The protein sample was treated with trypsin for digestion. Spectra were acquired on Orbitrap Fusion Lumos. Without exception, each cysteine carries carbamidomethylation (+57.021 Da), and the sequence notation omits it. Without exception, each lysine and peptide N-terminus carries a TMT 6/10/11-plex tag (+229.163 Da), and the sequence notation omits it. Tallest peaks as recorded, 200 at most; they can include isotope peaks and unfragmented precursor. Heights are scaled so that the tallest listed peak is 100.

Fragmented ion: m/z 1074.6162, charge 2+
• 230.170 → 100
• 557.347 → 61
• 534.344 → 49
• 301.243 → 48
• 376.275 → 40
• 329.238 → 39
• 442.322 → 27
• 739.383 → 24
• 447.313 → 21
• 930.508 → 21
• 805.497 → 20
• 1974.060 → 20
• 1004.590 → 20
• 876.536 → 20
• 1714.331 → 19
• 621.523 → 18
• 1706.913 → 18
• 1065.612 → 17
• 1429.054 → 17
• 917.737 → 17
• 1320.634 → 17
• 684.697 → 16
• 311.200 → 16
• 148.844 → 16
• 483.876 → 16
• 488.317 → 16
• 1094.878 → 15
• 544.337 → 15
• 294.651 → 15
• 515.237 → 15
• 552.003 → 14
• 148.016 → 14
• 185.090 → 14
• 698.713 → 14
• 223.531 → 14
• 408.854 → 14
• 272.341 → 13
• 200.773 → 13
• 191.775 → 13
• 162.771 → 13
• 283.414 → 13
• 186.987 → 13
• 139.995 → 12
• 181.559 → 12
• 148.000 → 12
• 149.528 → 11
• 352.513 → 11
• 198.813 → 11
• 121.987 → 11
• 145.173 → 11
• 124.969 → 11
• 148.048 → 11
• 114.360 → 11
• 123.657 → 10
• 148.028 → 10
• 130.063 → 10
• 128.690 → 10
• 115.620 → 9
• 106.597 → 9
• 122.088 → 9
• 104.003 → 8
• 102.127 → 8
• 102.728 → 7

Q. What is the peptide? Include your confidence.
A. VIDGTSGATLQASALSAK
Conf.: firm

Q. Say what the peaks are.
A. whole tag at 230.170; b3 at 557.347; y3 at 534.344; a1 at 301.243; y1 at 376.275; b1 at 329.238; b2 at 442.322; y2 at 447.313; b8 at 930.508; y6 at 805.497; y8 at 1004.590; y7 at 876.536; y16 at 1706.913; precursor-H2O^2+ at 1065.612

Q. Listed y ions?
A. y1, y2, y3, y6, y7, y8 and y16.

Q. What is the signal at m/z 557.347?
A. Peak at m/z 557.347, assigned b3: the first 3 residues (VID), charge 1+.

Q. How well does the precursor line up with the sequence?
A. From the calculated m/z, 1074.6174, an error of -1.2 ppm follows.